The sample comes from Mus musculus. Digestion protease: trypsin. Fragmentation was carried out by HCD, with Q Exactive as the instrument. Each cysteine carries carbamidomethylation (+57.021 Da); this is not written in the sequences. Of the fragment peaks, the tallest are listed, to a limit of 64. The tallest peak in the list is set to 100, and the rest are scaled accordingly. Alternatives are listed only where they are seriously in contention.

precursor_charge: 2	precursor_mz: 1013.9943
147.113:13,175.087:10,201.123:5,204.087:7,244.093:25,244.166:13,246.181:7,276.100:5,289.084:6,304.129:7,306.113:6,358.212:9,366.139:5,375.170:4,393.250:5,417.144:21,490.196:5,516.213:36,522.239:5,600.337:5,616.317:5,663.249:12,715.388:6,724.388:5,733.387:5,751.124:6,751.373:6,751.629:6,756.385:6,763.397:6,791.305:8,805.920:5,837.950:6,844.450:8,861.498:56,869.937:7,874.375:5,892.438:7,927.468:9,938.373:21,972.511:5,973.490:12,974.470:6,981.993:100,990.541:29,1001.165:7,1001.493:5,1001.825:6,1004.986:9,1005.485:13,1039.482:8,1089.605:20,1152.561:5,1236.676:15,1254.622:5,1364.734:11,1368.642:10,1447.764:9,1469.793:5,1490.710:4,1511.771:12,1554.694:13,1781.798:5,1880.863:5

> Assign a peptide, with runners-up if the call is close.
(ac)-MDQVM(ox)QFVEPSRQFVK
Match probability: 99%

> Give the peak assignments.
[(147.11, "y1"), (246.18, "y2"), (393.25, "y3"), (861.50, "y7"), (990.54, "y8"), (1089.61, "y9"), (1236.68, "y10"), (1364.73, "y11"), (1511.77, "y12"), (756.39, "y12 2+"), (805.92, "y13 2+"), (927.47, "y15 2+"), (289.08, "b2"), (417.14, "b3"), (516.21, "b4"), (663.25, "b5"), (791.31, "b6"), (938.37, "b7"), (1781.80, "b14"), (1880.86, "b15"), (1447.76, "y12-CH4SO"), (724.39, "y12-CH4SO 2+"), (874.38, "b7-CH4SO"), (981.99, "precursor-CH4SO 2+"), (1004.99, "precursor-H2O 2+"), (1005.49, "precursor-NH3 2+"), (244.09, "DQ internal"), (276.10, "M(ox)Q internal"), (375.17, "QVM(ox) internal"), (490.20, "DQVM(ox) internal"), (522.24, "VM(ox)QF internal"), (616.32, "PSRQF internal"), (715.39, "PSRQFV internal")]

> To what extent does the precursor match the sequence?
The theoretical value, m/z 1013.9899, yields a relative error of +4.4 ppm.